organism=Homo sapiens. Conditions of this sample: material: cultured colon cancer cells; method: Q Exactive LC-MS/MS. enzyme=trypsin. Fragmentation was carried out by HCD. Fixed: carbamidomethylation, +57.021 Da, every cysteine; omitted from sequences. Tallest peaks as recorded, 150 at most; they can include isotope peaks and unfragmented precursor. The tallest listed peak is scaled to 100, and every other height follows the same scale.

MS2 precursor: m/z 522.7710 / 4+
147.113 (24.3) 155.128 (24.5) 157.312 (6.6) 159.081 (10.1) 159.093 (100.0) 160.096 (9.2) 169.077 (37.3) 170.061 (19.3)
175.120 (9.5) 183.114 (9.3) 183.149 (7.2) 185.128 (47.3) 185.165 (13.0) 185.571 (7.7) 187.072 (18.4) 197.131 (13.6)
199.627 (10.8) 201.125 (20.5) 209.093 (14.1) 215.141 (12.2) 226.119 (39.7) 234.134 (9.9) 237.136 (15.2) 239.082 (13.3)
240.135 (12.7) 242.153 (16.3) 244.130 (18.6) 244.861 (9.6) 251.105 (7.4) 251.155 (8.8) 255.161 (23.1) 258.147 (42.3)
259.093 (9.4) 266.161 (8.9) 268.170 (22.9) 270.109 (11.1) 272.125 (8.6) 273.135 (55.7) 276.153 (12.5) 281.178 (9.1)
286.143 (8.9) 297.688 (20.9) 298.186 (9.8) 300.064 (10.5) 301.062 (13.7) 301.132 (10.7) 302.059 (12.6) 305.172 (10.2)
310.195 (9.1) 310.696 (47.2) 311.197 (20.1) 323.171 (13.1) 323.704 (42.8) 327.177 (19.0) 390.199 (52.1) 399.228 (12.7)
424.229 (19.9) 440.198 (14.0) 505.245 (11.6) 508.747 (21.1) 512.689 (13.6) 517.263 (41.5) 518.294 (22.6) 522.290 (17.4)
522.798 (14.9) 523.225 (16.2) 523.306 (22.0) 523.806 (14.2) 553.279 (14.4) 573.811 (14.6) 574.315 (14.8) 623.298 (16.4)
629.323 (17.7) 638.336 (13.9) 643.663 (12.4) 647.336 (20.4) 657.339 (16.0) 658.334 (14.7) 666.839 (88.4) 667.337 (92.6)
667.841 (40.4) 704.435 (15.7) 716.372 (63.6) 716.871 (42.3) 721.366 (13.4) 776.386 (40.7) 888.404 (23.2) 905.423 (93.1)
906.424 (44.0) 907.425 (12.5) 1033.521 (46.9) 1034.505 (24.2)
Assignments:
- 159.093: imm W
- 905.423: y7
- 667.337: y11++ iso1
- 666.839: y11++
- 716.372: y12++
- 273.135: a2
- 390.199: y3
- 1033.521: y8
- 906.424: y7 iso1
- 258.147: y2-H2O
- 716.871: y12++ iso1
- 517.263: y8++
- 776.386: y6
- 667.841: y11++ iso2
- 147.113: y1
- 888.404: y7-NH3
- 518.294: y4
- 508.747: y8-NH3++
- 647.336: y5
- 244.130: int(DK)
- 187.072: int(GE)
- 629.323: y5-H2O
- 657.339: b5
- 574.315: y9++ iso1
- 658.334: y11-NH3++
- 573.811: y9++
- 721.366: b12++
- 399.228: int(LVGE)
- 276.153: y2
- 907.425: y7 iso2
- 301.132: b2
- 259.093: int(EE)
- 160.096: imm W iso1
- 286.143: int(VGE)
Match: NWDKLVGEIKEEEKNEK (prob. 0.99)
PTMs: none; Molecular formula: C91H146N24O32; Taxon: Homo sapiens; Order not fixed by the main ion series: N1-W2, D3-L5, G7-E8